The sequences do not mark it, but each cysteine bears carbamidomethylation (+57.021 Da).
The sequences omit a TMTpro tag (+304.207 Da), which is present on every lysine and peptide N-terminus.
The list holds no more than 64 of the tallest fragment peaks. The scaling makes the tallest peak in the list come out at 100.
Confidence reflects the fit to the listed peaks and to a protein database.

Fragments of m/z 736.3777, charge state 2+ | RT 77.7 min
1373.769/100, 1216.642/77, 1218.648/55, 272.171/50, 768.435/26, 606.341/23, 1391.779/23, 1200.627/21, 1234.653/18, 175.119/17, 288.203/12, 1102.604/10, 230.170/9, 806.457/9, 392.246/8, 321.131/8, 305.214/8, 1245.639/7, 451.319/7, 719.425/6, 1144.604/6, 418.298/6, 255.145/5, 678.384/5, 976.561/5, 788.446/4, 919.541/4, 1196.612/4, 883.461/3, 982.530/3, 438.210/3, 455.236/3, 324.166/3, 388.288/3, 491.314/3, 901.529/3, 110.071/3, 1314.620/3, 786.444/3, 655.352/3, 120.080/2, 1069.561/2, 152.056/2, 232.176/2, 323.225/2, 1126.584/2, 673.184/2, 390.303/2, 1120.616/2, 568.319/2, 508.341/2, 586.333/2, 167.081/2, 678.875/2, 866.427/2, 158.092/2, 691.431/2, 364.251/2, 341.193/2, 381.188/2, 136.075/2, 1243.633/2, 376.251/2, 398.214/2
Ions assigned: y1 175.119, y2 272.171, b1 392.246, b2 491.314, b3 606.341, b4 719.425, b5 806.457, b6 919.541, b7 976.561, y1-NH3 158.092, y2-NH3 255.145, y3-H3PO4 341.193, y4-H3PO4 398.214, y5-H3PO4 455.236, y6-H3PO4 568.319, y7-H3PO4 655.352, y8-H3PO4 768.435, y9-H3PO4 883.461, y10-H3PO4 982.530, b5-H2O 788.446, b6-H2O 901.529, b9-H3PO4 1102.604, a1 364.251, a4 691.431, intact tag 305.214
Putative IDs:
1) SVDISLGGS[Phospho]PR (confidence 99%)
Formula: C53[13C]7H104N15[15N]2O23P; Monoisotopic mass: 1470.7404 Da; Precursor error: +0.3 ppm; Cleavages seen: 9 of 10; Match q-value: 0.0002; Taxon: Mus musculus; Precursor neutral mass: 1470.741 Da

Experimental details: Taxonomy: Mus musculus. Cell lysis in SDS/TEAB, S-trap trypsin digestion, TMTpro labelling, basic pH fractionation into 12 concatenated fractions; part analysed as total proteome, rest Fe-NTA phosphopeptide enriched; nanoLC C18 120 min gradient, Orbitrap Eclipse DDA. Recorded for this sample: material: chondrocytes; extract: phosphopeptide enriched (Fe-NTA); fraction: 08. The enzyme used for digestion was trypsin.